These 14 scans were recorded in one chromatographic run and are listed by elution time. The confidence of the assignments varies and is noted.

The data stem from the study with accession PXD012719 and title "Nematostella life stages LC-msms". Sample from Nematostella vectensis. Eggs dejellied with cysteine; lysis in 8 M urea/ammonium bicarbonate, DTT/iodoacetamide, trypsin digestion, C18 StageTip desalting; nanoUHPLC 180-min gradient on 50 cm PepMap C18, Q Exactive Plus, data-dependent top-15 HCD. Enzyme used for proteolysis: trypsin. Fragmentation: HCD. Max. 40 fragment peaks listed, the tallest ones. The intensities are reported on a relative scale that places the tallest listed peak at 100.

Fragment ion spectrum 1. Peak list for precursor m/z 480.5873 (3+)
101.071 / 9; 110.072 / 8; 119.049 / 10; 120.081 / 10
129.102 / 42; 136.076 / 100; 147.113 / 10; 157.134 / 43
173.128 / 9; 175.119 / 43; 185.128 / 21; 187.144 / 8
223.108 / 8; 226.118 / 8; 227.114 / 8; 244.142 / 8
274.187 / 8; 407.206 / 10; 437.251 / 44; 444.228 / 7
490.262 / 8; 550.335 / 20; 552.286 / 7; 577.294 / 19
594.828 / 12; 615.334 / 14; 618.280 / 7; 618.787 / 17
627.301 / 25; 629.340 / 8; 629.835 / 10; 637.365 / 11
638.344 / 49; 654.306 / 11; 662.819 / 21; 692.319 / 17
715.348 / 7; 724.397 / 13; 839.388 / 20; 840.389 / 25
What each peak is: 175.119: y1+, 274.187: y2+, 437.251: y3+, 550.335: y4+, 637.365: y5+, 724.397: y6+, 594.828: y10++, 638.344: y11++, 407.206: b3+, 715.348: b6+, 629.340: y11-H2O++, 629.835: y11-NH3++, 223.108: a2+, 244.142: int(SR), 136.076: Imm-Y
What it could be:
  YSRPPNSSIYVR with an M+1 precursor (0.99)
Modifications: none
Protein match: Serine/arginine-rich splicing factor 10 (NEMVEDRAFT_v1g81449, A7RH27)
Protein's organism: Nematostella vectensis
Neutral mass: 1438.740 Da (M+1 peak)

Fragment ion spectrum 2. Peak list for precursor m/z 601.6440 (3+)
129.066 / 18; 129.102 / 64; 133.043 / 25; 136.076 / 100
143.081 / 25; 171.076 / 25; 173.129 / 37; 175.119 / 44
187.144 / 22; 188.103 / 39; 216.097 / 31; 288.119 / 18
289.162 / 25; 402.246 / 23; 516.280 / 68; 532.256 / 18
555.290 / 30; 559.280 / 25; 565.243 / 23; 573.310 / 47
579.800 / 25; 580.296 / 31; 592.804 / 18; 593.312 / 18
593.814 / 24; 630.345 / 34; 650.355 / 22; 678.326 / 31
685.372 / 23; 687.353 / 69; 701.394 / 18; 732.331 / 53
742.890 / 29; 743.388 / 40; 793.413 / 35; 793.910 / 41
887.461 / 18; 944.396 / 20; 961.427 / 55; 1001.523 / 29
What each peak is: 516.280: y5+, 887.461: y8+, 593.312: y11++, 685.372: y13++, 742.890: y14++, 793.413: y15++, 216.097: b2+, 129.102: y1-H2O+, 188.103: a2+, 593.814: y11++ 13C, 743.388: y14++ 13C, 793.910: y15++ 13C
What it could be:
  NTTDALNALNKEPQGSK with an M+2 precursor (0.90)
Modifications: none
Protein match: Mo25-like protein (NEMVEDRAFT_v1g185991, A7S5R7)
Protein's organism: Nematostella vectensis
Neutral mass: 1801.910 Da (M+2 peak)

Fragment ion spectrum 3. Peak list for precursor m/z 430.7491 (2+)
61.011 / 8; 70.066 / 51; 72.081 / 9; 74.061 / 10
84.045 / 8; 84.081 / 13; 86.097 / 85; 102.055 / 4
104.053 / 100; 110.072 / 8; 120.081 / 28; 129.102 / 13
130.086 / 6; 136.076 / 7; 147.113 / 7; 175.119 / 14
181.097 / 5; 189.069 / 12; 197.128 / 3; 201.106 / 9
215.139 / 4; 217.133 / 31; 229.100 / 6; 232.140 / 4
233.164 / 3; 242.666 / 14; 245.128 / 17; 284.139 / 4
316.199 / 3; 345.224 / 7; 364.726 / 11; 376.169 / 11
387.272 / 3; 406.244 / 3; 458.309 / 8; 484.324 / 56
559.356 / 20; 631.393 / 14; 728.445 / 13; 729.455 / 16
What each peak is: 175.119: y1+, 387.272: y3+, 484.324: y4+, 242.666: y4++, 631.393: y5+, 316.199: y5++, 728.445: y6+, 364.726: y6++, 229.100: b2+, 376.169: b3+, 201.106: a2+, 197.128: int(PV), 217.133: int(PF-CO), 245.128: int(PF), 70.066: Imm-P, 72.081: Imm-V, 86.097: Imm-L/I, 104.053: Imm-M, 120.081: Imm-F, 729.455: y6+ 13C
What it could be:
  MPFPVIR with an M+1 precursor (0.95)
Modifications: none
Protein match: fumarate hydratase (NEMVEDRAFT_v1g237597, A7SYK1)
Protein's organism: Nematostella vectensis
Neutral mass: 859.484 Da (M+1 peak)

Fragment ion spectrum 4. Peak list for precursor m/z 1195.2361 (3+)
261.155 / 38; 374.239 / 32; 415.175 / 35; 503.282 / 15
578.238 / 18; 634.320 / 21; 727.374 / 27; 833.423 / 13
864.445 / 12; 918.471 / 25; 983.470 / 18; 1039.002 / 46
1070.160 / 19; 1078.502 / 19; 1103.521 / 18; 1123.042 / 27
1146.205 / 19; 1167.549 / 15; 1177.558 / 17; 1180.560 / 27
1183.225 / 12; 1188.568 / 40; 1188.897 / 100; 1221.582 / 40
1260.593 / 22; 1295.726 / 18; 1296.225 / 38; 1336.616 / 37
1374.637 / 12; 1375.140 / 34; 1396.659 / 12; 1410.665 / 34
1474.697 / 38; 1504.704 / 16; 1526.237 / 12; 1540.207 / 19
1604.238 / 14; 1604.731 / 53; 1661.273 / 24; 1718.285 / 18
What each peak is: 261.155: y2+, 374.239: y3+, 503.282: y4+, 634.320: y5+, 833.423: y7+, 1504.704: y14+, 1123.042: y20++, 1180.560: y21++, 727.374: b6+, 1221.582: b10+, 1336.616: b11+, 1039.002: b17++, 1103.521: b18++, 1167.549: b19++, 1374.637: b24++, 1604.238: b28++, 1540.207: y27-NH3++, 1604.731: y28-NH3++, 1188.568: p-NH3+++, 1188.897: p-NH3+++ 13C, 1375.140: b24++ 13C
What it could be:
  ARQELEHELDDLNERLDEQGGATQAQMELNK with an M+3 precursor (0.85)
Modifications: none
Protein match: Myosin motor domain-containing protein (NEMVEDRAFT_v1g60683, A7RUF8)
Protein's organism: Nematostella vectensis
Neutral mass: 3582.686 Da (M+3 peak)

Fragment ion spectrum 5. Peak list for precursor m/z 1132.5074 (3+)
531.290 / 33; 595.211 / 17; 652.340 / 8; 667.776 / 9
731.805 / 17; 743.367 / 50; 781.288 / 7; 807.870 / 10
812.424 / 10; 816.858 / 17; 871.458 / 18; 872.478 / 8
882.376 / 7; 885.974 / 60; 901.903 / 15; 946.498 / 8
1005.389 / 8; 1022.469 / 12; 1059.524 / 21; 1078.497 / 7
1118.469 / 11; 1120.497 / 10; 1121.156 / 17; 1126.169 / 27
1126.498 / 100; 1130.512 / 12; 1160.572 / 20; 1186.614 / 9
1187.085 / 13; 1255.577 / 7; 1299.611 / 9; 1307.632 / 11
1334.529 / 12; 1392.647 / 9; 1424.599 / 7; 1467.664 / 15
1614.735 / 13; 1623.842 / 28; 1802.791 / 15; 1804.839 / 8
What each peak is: 531.290: y4+, 743.367: y6+, 871.458: y7+, 1059.524: y9+, 1160.572: y10+, 1307.632: y11+, 1467.664: y12+, 1614.735: y13+, 807.870: y13++, 1802.791: y15+, 901.903: y15++, 1022.469: y17++, 1130.512: y19++, 1255.577: y21++, 595.211: b6-NH3+, 781.288: b7-NH3+, 1005.389: b9-NH3+, 1118.469: b10-NH3+, 1334.529: b12-NH3+, 667.776: b12-NH3++, 731.805: b13-NH3++, 816.858: b15-NH3++, 882.376: b16-NH3++, 1126.169: p-H2O+++, 1126.498: p-NH3+++
What it could be:
  QGSSHDWSHITDQIGMFC(+57.02)FTGMKPDQVER with an M+1 precursor (0.90)
Modifications: carbamidomethylation on C18
Protein match: Aspartate aminotransferase (NEMVEDRAFT_v1g86861, A7RMR5)
Protein's organism: Nematostella vectensis
Neutral mass: 3394.500 Da (M+1 peak)

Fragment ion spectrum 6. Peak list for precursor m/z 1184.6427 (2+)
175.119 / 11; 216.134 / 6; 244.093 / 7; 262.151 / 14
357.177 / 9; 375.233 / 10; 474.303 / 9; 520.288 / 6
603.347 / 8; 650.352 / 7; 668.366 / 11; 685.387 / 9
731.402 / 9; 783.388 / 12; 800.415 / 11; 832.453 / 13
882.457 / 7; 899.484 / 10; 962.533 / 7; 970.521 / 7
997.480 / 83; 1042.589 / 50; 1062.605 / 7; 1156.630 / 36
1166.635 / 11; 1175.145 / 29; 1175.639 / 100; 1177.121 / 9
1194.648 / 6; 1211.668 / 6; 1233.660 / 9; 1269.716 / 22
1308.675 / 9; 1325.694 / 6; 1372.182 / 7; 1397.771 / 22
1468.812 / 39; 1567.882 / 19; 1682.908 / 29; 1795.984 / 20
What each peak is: 175.119: y1+, 262.151: y2+, 375.233: y3+, 474.303: y4+, 603.347: y5+, 731.402: y6+, 832.453: y7+, 1042.589: y9+, 1156.630: y10+, 1269.716: y11+, 1397.771: y12+, 1468.812: y13+, 1567.882: y14+, 1682.908: y15+, 1795.984: y16+, 1062.605: y19++, 244.093: b2+, 357.177: b3+, 685.387: b6+, 800.415: b7+, 899.484: b8+, 970.521: b9+, 1211.668: b11+, 1325.694: b12+, 668.366: b6-NH3+, 783.388: b7-NH3+, 882.457: b8-NH3+, 1308.675: b12-NH3+, 1175.145: p-H2O++, 1175.639: p-NH3++, 216.134: int(SK)
What it could be:
  QDLSKLDVAQLNPLTQEVISR with an M+1 precursor (0.99)
Modifications: none
Protein match: protein-synthesizing GTPase (NEMVEDRAFT_v1g187927, A7SBR9)
Protein's organism: Nematostella vectensis
Neutral mass: 2367.271 Da (M+1 peak)

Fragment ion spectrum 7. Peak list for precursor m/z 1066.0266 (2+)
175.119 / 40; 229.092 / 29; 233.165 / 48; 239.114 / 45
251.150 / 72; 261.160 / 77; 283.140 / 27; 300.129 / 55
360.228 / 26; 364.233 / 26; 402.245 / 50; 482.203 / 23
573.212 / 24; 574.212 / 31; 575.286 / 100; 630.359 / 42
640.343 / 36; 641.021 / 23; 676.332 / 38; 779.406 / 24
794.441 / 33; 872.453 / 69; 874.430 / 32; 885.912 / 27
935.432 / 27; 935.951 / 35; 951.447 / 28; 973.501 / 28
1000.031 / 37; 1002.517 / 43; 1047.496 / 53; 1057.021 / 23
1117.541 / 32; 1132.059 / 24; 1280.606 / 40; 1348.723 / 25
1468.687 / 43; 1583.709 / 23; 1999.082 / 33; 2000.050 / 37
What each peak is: 175.119: y1+, 402.245: y3+, 630.359: y5+, 874.430: y7+, 1002.517: y8+, 1117.541: y9+, 1280.606: y10+, 885.912: y14++, 935.432: y15++, 261.160: b2+, 360.228: b3+, 233.165: a2+, 1057.021: p-NH3++
What it could be:
  IFVFDDLYDKEDLDNLR with an M+1 precursor (0.99)
Modifications: none
Protein match: Prolyl 4-hydroxylase alpha subunit Fe(2+) 2OG dioxygenase domain-containing protein (NEMVEDRAFT_v1g240746, A7RUA0)
Protein's organism: Nematostella vectensis
Neutral mass: 2130.039 Da (M+1 peak)

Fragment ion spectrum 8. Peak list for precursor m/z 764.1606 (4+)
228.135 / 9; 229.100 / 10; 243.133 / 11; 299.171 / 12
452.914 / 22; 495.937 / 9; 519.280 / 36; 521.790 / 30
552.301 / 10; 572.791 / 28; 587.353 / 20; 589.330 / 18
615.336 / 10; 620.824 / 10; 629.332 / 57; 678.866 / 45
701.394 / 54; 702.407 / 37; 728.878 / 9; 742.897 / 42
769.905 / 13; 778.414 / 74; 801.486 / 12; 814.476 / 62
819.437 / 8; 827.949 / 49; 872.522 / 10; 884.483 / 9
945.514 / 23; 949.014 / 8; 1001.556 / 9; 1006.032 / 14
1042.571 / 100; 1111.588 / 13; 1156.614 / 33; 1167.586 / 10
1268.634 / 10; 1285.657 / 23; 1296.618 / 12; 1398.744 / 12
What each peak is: 587.353: y5+, 701.394: y6+, 814.476: y7+, 945.514: y8+, 1042.571: y9+, 521.790: y9++, 1156.614: y10+, 1285.657: y11+, 1398.744: y12+, 572.791: b10++, 629.332: b11++, 678.866: b12++, 452.914: b12+++, 742.897: b13++, 778.414: b14++, 519.280: b14+++, 827.949: b15++, 552.301: b15+++, 884.483: b16++, 949.014: b17++, 1006.032: b18++, 1268.634: y11-NH3+, 620.824: b11-NH3++, 769.905: b14-NH3++, 819.437: b15-NH3++, 228.135: int(VQ), 229.100: int(PM), 243.133: int(IE), 299.171: int(VQA)
What it could be:
  RTGKPEEFAQLVQAVIENPMINGEIIR with an M+1 precursor (0.99)
Modifications: none
Protein match: Uncharacterized protein (NEMVEDRAFT_v1g163219, A7RVM1)
Protein's organism: Nematostella vectensis
Neutral mass: 3052.613 Da (M+1 peak)

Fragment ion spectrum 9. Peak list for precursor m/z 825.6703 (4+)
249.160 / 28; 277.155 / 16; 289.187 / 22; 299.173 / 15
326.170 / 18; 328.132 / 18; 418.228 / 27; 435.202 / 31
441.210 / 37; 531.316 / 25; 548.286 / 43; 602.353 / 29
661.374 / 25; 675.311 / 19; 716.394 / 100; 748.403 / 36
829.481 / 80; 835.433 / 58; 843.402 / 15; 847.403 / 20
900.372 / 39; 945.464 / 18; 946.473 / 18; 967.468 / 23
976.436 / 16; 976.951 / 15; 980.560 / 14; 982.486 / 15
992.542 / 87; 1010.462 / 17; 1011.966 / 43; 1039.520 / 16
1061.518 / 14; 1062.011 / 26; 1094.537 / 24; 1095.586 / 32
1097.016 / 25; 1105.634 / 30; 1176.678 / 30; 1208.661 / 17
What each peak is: 289.187: y3+, 418.228: y4+, 531.316: y5+, 602.353: y6+, 716.394: y7+, 829.481: y8+, 992.542: y9+, 1105.634: y10+, 1176.678: y11+, 900.372: b9+, 976.436: b18++, 1011.966: b19++, 1061.518: b20++, 1097.016: b21++, 249.160: int(IY-CO), 277.155: int(IY), 299.173: int(QAV), 326.170: int(DPL), 1062.011: b20++ 13C
What it could be:
  MGDPLDDGVIYGPLHNEQAVAIYLNAIEAAK with an M+2 precursor (0.90)
Modifications: none
Neutral mass: 3298.652 Da (M+2 peak)

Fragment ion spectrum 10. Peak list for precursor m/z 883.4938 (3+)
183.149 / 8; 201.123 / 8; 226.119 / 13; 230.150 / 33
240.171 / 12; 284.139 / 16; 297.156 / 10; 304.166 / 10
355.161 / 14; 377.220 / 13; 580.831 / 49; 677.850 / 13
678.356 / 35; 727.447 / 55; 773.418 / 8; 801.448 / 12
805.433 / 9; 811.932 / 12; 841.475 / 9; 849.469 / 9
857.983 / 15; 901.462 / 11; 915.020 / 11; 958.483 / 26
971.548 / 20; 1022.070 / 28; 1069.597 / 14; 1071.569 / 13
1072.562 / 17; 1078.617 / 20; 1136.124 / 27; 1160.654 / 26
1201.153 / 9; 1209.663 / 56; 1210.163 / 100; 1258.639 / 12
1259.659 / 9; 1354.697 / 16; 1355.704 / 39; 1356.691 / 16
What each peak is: 801.448: y14++, 857.983: y15++, 971.548: y17++, 1022.070: y18++, 1078.617: y19++, 1136.124: y20++, 1209.663: y21++, 230.150: b2+, 377.220: b3+, 1160.654: b10+, 580.831: b10++, 1258.639: y11-NH3+, 849.469: y15-NH3++, 1069.597: y19-H2O++, 1201.153: y21-NH3++, 1210.163: y21++ 13C
What it could be:
  TKFDLTNLLNVLDFPGLNSTLRR with an M+1 precursor (0.90)
Modifications: none
Protein match: Uncharacterized protein (NEMVEDRAFT_v1g239955, A7RQE8)
Protein's organism: Nematostella vectensis
Neutral mass: 2647.460 Da (M+1 peak)

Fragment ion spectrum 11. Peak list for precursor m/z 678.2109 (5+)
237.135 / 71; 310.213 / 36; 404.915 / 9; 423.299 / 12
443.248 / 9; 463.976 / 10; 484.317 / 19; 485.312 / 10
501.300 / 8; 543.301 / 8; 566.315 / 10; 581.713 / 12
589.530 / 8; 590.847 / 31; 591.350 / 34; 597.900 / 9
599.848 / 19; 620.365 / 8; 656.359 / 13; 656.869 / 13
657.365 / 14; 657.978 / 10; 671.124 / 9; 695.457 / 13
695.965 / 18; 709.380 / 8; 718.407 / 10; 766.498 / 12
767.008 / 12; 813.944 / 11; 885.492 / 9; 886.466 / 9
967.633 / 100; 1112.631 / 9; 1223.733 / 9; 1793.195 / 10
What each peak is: 967.633: y8+, 484.317: y8++, 695.457: y12++, 463.976: y12+++, 766.498: y14++, 237.135: b2+, 885.492: b8+, 443.248: b8++, 599.848: b11++, 590.847: b11-H2O++, 656.359: b12-H2O++, 813.944: b15-NH3++, 310.213: int(PVL), 423.299: int(PVLI), 591.350: b11-H2O++ 13C
What it could be:
  HVPTTLHVLLSMLNSPLAAPVLIPVILELRK with an M+2 precursor (0.55)
Neutral mass: 3386.018 Da (M+2 peak)

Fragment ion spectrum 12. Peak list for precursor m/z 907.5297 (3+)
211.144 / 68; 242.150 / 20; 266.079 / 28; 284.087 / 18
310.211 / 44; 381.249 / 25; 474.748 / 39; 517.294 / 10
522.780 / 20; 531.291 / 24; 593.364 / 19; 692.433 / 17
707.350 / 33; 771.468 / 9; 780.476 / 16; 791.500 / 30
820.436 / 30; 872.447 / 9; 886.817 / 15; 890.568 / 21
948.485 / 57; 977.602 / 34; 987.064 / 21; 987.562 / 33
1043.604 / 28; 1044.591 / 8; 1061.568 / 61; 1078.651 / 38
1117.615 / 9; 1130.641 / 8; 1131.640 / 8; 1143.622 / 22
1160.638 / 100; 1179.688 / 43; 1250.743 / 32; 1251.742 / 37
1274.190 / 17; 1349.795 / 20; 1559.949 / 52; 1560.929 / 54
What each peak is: 593.364: y5+, 692.433: y6+, 791.500: y7+, 890.568: y8+, 977.602: y9+, 1078.651: y10+, 1179.688: y11+, 1250.743: y12+, 1349.795: y13+, 1559.949: y15+, 780.476: y15++, 707.350: b6+, 820.436: b7+, 948.485: b8+, 474.748: b8++, 1061.568: b9+, 531.291: b9++, 1160.638: b10+, 771.468: y15-H2O++, 522.780: b9-NH3++, 1143.622: b10-NH3+, 211.144: int(PL), 242.150: int(LQ), 310.211: int(LVP), 381.249: int(PLVA), 1251.742: y12+ 13C
What it could be:
  LDHNQVLQLVPLVATTSVVVYALVK with an M+1 precursor (0.99)
Modifications: none
Neutral mass: 2719.567 Da (M+1 peak)

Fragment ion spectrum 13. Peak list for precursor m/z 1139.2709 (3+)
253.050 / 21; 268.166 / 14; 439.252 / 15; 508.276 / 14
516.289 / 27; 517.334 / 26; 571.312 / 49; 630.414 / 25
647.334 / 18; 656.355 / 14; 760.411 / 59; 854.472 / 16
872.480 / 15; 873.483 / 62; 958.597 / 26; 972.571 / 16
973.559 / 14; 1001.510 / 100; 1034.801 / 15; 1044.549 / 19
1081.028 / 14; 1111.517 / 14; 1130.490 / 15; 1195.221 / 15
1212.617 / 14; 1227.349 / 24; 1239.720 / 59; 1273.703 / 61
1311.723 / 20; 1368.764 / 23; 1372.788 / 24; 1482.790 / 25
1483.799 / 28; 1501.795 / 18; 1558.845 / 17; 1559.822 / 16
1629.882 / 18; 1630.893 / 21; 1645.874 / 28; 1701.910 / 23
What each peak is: 516.289: y4+, 647.334: y5+, 760.411: y6+, 873.483: y7+, 972.571: y8+, 1239.720: y11+, 1368.764: y12+, 1482.790: y13+, 1629.882: y14+, 872.480: b8+, 1001.510: b9+, 854.472: b8-H2O+, 1212.617: b22-NH3++, 268.166: int(VPA), 439.252: int(EPLV), 1483.799: y13+ 13C, 1630.893: y14+ 13C
What it could be:
  ETSLKEALEPLVEC(+57.02)IAFNEVPAVLLMQNVR with an M+3 precursor (0.90)
Modifications: carbamidomethylation on C14
Protein match: BTB domain-containing protein (NEMVEDRAFT_v1g241477, A7RY38)
Protein's organism: Nematostella vectensis
Neutral mass: 3414.791 Da (M+3 peak)

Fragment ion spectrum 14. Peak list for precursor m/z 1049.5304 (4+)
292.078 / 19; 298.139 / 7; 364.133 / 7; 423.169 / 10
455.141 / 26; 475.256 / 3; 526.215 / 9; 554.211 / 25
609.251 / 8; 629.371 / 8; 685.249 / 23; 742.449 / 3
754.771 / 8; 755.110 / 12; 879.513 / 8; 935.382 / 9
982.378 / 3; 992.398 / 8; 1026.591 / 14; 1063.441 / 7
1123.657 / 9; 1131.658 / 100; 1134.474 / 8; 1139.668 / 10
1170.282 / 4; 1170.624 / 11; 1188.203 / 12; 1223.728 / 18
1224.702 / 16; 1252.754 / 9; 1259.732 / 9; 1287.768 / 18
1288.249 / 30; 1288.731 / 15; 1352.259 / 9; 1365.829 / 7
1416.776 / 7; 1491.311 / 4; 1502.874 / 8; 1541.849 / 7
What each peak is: 629.371: y6+, 742.449: y7+, 879.513: y8+, 1026.591: y9+, 1139.668: y10+, 1252.754: y11+, 1365.829: y12+, 1502.874: y13+, 1131.658: y20++, 754.771: y20+++, 1188.203: y21++, 1223.728: y22++, 1287.768: y24++, 1352.259: y25++, 1416.776: y26++, 1170.282: y32+++, 292.078: b2+, 455.141: b3+, 554.211: b4+, 685.249: b5+, 982.378: b8+, 526.215: a4+, 298.139: int(PEA), 423.169: int(C(+57.02)YV), 475.256: int(PITY), 755.110: y20+++ 13C, 1170.624: y32+++ 13C
What it could be:
  MC(+57.02)YVMPEAMTFEEGAAIPITYLTAHLILFHLGNLGLR with an M+2 precursor (0.99)
Modifications: carbamidomethylation on C2
Protein match: Enoyl reductase (ER) domain-containing protein (NEMVEDRAFT_v1g86996, A7RMP3)
Protein's organism: Nematostella vectensis
Neutral mass: 4194.092 Da (M+2 peak)